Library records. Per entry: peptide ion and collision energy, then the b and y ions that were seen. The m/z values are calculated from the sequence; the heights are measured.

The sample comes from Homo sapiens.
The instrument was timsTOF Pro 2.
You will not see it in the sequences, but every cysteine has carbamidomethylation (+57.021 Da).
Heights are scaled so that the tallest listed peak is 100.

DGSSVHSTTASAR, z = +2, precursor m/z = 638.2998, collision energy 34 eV
260.088	100	b3
693.353	72	y7
830.411	63	y8
872.374	46	b9
929.480	52	y9

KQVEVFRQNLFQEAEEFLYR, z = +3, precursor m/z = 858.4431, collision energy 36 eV
451.266	25	y3
485.272	93	b4
598.335	42	y4
695.385	100	b11²⁺
727.377	8	y5
759.415	76	b12²⁺
779.880	68	y12²⁺
823.936	78	b13²⁺
856.420	42	y6
859.455	58	b14²⁺
923.976	67	b15²⁺
927.457	39	y7
988.497	58	b16²⁺
1015.568	70	b8
1045.029	46	y16²⁺
1056.500	24	y8
1109.550	8	y17²⁺
1118.573	51	b18²⁺
1159.084	36	y18²⁺
1184.558	45	y9
1200.105	86	b19²⁺
1223.114	42	y19²⁺
1242.695	51	b10
1331.627	25	y10

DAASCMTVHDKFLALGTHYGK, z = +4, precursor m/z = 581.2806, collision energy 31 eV
331.666	54	y6²⁺
367.198	62	y3
423.727	85	y8²⁺
504.257	100	y4
605.304	42	y5
617.851	18	y11²⁺
662.326	78	y6
675.364	65	y12²⁺
743.894	34	y13²⁺
775.410	85	y7
793.428	81	y14²⁺
843.952	67	y15²⁺
846.447	53	y8
909.472	47	y16²⁺
959.531	93	y9
989.487	64	y17²⁺
1106.599	57	y10

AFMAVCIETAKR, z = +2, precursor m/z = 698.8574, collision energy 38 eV
219.113	27	b2
350.153	100	b3
421.190	30	b4
475.299	29	y4
520.259	20	b5
717.425	27	y6
793.374	16	b7
877.456	52	y7
922.416	21	b8
976.524	36	y8
1047.562	11	y9
1178.602	25	y10

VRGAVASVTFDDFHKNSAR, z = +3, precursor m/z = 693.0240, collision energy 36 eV
356.696	28	y6²⁺
421.248	34	b9²⁺
430.230	32	y7²⁺
447.231	62	y4
483.304	18	b5
487.744	82	y8²⁺
545.257	71	y9²⁺
552.296	43	b11²⁺
554.341	25	b6
575.326	100	y5
609.809	34	b12²⁺
618.791	12	y10²⁺
641.373	17	b7
669.315	56	y11²⁺
712.385	14	y6
740.441	35	b8
762.365	20	y13²⁺
815.920	35	b15²⁺
841.489	28	b9
951.977	24	b18²⁺
974.480	13	y8
988.557	22	b10
1089.507	25	y9
1103.584	3	b11
1218.611	20	b12
1236.576	16	y10
1365.680	4	b13
1594.761	3	y14

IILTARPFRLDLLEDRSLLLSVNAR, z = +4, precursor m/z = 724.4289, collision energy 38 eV
534.837	100	b9²⁺
546.299	64	y5
659.383	60	y6
668.445	37	b6
772.468	41	y7
826.498	85	b14²⁺

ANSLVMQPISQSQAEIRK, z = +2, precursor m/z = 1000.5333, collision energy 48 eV
545.341	100	y4
744.436	73	y6
1041.540	61	b10
1046.559	20	y9
1256.696	96	y11
1515.795	33	y13
1614.863	19	y14

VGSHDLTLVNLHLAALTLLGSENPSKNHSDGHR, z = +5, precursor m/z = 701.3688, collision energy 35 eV
496.215	23	b5
518.775	100	b10²⁺
567.774	59	y10²⁺
571.258	8	y5
609.299	27	b6
624.795	84	y11²⁺
643.846	66	b12²⁺
700.388	85	b13²⁺
708.317	24	y6
710.347	42	b7
732.832	53	y13²⁺
735.907	69	b14²⁺
761.343	59	y14²⁺
771.425	63	b15²⁺
817.885	33	y15²⁺
822.360	41	y7
823.431	39	b8
827.967	53	b16²⁺
878.491	85	b17²⁺
922.499	28	b9
950.455	32	y8
981.493	38	y18²⁺
1036.542	32	b10
1037.487	30	y9
1149.626	29	b11

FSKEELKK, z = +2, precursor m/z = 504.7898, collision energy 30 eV
363.203	54	b3
388.292	44	y3
492.245	35	b4
517.334	21	y4
621.288	55	b5
646.377	99	y5
734.372	100	b6
774.472	79	y6
861.504	39	y7
862.467	35	b7

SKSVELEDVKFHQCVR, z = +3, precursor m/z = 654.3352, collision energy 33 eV
402.235	33	b4
531.277	18	b5
558.301	30	b10²⁺
562.277	14	y4
594.801	24	y9²⁺
644.361	22	b6
659.322	21	y10²⁺
699.336	12	y5
715.864	19	y11²⁺
764.394	7	b13²⁺
780.385	13	y12²⁺
829.920	12	y13²⁺
846.404	19	y6
873.436	100	y14²⁺
888.431	20	b8
974.499	16	y7
987.499	24	b9
1073.567	20	y8
1115.594	33	b10

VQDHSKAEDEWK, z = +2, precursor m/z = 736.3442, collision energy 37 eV
333.192	100	y2
577.262	91	y4
777.341	41	y6
905.436	46	y7
992.468	48	y8
1010.454	31	b9

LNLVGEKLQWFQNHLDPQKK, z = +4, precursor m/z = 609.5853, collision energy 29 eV
228.134	53	b2
341.218	41	b3
440.287	29	b4
500.319	63	y4
554.299	100	y9²⁺
615.346	66	y5
720.873	65	y11²⁺
728.430	11	y6
784.902	69	y12²⁺
841.444	59	y13²⁺
865.489	72	y7
905.492	56	y14²⁺
995.588	58	b9
998.524	85	y16²⁺
1048.058	90	y17²⁺

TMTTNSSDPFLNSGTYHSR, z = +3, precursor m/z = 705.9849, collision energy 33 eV
332.164	100	y5²⁺
334.143	38	b3
360.675	44	y6²⁺
399.210	39	y3
461.212	55	y8²⁺
517.754	27	y9²⁺
549.234	35	b5
562.273	37	y4
639.815	36	y11²⁺
663.321	28	y5
697.328	18	y12²⁺
720.342	63	y6
740.844	24	y13²⁺
784.360	58	y14²⁺
807.374	26	y7
838.325	32	b8
841.382	94	y15²⁺
891.906	50	y16²⁺
921.417	45	y8
935.378	40	b9
942.430	71	y17²⁺
1007.950	38	y18²⁺
1034.501	14	y9
1082.446	32	b10
1181.570	24	y10
1278.623	35	y11
1393.650	19	y12